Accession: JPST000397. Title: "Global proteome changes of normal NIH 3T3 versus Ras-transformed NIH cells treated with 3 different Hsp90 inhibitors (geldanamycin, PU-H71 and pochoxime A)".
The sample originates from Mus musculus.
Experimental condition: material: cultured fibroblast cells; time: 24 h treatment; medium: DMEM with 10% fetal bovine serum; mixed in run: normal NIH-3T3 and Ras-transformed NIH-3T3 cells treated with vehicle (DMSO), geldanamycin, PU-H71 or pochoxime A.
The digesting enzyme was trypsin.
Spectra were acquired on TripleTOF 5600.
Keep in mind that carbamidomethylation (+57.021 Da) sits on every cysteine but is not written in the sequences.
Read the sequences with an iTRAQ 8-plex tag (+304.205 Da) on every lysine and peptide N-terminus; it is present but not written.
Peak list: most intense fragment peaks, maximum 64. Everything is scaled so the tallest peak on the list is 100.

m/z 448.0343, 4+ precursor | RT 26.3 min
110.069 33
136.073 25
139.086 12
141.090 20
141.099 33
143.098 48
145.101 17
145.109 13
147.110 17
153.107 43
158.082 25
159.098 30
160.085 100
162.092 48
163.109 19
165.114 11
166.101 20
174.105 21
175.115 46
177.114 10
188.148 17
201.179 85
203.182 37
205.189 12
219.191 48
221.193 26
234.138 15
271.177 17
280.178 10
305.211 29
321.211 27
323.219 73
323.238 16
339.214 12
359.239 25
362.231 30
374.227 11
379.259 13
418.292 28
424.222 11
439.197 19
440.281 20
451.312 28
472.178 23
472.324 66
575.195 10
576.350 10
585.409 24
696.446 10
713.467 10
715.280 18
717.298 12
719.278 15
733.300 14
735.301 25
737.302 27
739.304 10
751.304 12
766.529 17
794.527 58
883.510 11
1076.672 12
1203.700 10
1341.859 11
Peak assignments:
175.115  y_1
359.239  y_3
472.324  y_4
585.409  y_5
713.467  y_6
362.231  b_1
794.527  b_2
1076.672  b_5
271.177  y_2-NH3
696.446  y_6-NH3
766.529  a_2
305.211  tag ion
Rank 1: GKPANQLLALR (0.99)
PTMs: only the fixed ones
Calculated monoisotopic mass: 1788.1195 Da
Share of listed intensity explained: 21%
Bond coverage: 7 of 10
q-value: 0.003
Neutral mass: 1788.108 Da
Order not shown by the fragments: P3-N5, A9-L10